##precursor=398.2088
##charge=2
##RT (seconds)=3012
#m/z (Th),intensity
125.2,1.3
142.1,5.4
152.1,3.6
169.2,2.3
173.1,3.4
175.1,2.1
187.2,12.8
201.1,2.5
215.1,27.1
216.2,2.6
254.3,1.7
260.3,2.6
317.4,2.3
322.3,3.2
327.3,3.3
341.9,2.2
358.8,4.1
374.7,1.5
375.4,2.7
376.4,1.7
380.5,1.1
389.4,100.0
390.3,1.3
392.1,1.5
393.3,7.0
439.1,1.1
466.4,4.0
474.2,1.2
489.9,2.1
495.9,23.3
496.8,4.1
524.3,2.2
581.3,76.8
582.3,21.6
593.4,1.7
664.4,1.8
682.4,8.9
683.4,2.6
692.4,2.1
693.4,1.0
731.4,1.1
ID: no peptide assigned

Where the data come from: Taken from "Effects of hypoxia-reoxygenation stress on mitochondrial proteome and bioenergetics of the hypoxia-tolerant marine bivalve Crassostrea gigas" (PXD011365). The sample is from Magallana gigas. Recorded for this sample: material: gill mitochondria; extract: phosphoprotein-enriched mitochondrial proteins. enzyme=trypsin. Fragmentation type: CID. Fragments were measured at unit resolution, so match them within 0.5 m/z.